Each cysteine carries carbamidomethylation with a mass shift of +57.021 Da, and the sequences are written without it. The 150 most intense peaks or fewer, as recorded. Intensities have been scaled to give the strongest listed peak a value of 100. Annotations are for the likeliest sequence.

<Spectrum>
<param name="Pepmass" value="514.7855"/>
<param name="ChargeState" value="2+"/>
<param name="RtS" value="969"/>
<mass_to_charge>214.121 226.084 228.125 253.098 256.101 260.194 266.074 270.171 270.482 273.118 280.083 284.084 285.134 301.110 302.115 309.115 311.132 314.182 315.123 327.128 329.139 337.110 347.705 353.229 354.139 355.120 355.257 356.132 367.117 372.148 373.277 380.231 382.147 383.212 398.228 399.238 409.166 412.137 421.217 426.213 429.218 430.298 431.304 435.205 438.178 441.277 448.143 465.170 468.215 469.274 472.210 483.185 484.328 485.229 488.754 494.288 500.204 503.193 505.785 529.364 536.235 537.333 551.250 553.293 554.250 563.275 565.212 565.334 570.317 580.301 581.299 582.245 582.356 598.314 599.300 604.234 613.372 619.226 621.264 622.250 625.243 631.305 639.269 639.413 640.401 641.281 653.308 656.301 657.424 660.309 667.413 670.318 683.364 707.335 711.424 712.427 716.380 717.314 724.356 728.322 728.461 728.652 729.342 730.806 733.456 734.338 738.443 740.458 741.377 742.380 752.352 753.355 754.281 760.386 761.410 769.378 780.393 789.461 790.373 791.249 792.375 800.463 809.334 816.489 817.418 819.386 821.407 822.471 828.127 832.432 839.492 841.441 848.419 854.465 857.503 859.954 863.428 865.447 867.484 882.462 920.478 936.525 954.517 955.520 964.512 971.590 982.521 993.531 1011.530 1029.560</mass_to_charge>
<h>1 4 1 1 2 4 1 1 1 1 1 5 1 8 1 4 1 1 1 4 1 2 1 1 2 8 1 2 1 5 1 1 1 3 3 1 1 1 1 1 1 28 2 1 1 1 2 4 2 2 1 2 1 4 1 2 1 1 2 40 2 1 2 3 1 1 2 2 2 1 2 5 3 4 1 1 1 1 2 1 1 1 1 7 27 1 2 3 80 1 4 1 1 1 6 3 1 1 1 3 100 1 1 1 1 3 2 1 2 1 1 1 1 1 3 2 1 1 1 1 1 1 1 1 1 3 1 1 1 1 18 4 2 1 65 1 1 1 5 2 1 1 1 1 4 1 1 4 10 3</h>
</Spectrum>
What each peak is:
260.194 → y2 +IK
373.277 → y3 +L
430.298 → y4 +G
529.364 → y5 +V
657.424 → y6 +Q
728.461 → y7 +A
857.503 → y8 +E
301.110 → b3 +GNE
372.148 → b4 +A
500.204 → b5 +Q
656.301 → b7 +VG
769.378 → b8 +L
882.462 → b9 +I
640.401 → y6-NH3
711.424 → y7-NH3
839.492 → y8-H2O
954.517 → y9-NH3
284.084 → b3-NH3
354.139 → b4-H2O
355.120 → b4-NH3
483.185 → b5-NH3
582.245 → b6-NH3
639.269 → b7-NH3
752.352 → b8-NH3
273.118 → a3
472.210 → a5
741.377 → a8
854.465 → a9
505.785 → precursor-H2O²⁺
302.115 → b3 iso1
431.304 → y4 iso1
712.427 → y7-NH3 iso1
742.380 → a8 iso1
753.355 → b8-NH3 iso1
955.520 → y9-NH3 iso1
Assignment: GNEAQVGLIK
Confidence in the match: almost certain
Alternative assignments: none
Mass error: -9.5 ppm
Share of listed intensity explained: 69%
Backbone bonds with an ion: 8 of 9
Protein match: 14-3-3 domain-containing protein (PDIGIT_LOCUS12876, A0A9W4UN16)
Position in protein: 73-82
Order taken from the database: G1-N2

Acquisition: Sample organism: Periconia digitata. The proteins were cleaved with trypsin. Instrument: timsTOF Pro.